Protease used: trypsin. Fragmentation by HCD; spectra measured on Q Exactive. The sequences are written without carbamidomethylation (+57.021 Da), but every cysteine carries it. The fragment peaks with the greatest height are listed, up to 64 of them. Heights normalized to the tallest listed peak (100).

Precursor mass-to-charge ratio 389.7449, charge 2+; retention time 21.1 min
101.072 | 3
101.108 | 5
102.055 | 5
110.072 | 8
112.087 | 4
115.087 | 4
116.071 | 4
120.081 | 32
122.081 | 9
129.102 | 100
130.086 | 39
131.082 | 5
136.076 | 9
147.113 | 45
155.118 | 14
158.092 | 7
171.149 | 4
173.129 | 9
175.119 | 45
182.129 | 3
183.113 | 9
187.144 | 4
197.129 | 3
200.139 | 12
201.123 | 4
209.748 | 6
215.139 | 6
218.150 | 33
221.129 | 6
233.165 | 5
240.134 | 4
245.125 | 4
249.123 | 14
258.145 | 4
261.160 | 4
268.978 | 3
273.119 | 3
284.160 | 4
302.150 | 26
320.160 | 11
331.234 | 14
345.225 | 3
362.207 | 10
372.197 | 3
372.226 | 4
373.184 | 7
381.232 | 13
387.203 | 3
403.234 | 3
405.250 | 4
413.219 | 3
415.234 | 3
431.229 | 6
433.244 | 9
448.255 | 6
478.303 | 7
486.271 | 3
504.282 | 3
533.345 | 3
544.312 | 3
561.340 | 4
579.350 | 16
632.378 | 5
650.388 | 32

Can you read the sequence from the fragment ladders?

For precursor m/z 389.7449 and charge 2+: neutral mass 777.475 Da.

y series, C-terminal end first, starting from the mass of water plus a proton (19.018):
y1 147.113: +128.095 = K
y2 218.150: +71.037 = A
y3 331.234: +113.084 = L/I
y4 478.303: +147.069 = F
y5 579.350: +101.047 = T
y6 650.388: +71.038 = A
The whole peptide (MH+) lies 128.09 above the last y ion, matching K

The b-ion series, read from the N-terminus, with a start of 1.007 (one proton):
b2 200.139: +199.132 = tentatively A + K, order unknown
b4 448.255: +248.116 = tentatively F + T, order unknown
b5 561.340: +113.085 = L/I
b6 632.378: +71.038 = A
The last b ion falls 128.09 short of MH+ minus water, which corresponds to K

Match: KATFLAK, calculated mass 777.475 Da. The mass differences alone cannot distinguish L from I.

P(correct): 0.99
Peak assignments:
m/z 147.113: y1+
m/z 218.150: y2+
m/z 331.234: y3+
m/z 478.303: y4+
m/z 579.350: y5+
m/z 650.388: y6+
m/z 200.139: b2+
m/z 448.255: b4+
m/z 561.340: b5+
m/z 632.378: b6+
m/z 129.102: y1-H2O+
m/z 130.086: y1-NH3+
m/z 201.123: y2-NH3+
m/z 182.129: b2-H2O+
m/z 183.113: b2-NH3+
m/z 284.160: b3-NH3+
m/z 431.229: b4-NH3+
m/z 544.312: b5-NH3+
m/z 101.108: a1+
m/z 533.345: a5+
m/z 381.232: precursor-NH3++
m/z 221.129: int(TF-CO)
m/z 233.165: int(FL-CO)
m/z 249.123: int(TF)
m/z 261.160: int(FL)
m/z 302.150: int(ATF-H2O)
m/z 320.160: int(ATF)
m/z 362.207: int(TFL)
m/z 433.244: int(ATFL)
m/z 120.081: immonium F